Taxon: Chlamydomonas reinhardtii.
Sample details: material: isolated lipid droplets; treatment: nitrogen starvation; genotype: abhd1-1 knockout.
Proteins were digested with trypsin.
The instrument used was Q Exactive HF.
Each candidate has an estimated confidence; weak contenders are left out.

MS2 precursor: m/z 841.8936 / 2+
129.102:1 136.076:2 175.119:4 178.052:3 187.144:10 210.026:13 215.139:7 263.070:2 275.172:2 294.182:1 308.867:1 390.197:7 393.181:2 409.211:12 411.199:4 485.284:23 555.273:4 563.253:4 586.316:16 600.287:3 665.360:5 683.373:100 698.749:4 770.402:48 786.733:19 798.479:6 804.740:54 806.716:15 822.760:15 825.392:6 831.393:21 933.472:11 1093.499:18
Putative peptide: TIIDM[+15.9949]C[+57.0215]YSPPVDGAK (confidence 99%)
Modifications: oxidation on M5 and carbamidomethylation on C6
Explained intensity: 55%
Cleavages seen: 8 of 14
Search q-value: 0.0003
Protein match: Uncharacterized protein (CHLRE_16g685400v5, A8ISA5)
Residues: 218-232
Organism: Chlamydomonas reinhardtii
Measured neutral mass: 1681.773 Da
Interpreted peaks: 275.172 -> y(3); 390.197 -> y(4); 586.316 -> y(6); 683.373 -> y(7); 770.402 -> y(8); 933.472 -> y(9); 1093.499 -> y(10); 215.139 -> b(2); 129.102 -> y(1)-H2O; 665.360 -> y(7)-H2O; 187.144 -> a(2); 263.070 -> int DM[+15.9949]; 294.182 -> int PPV; 409.211 -> int PPVD; 136.076 -> Imm-Y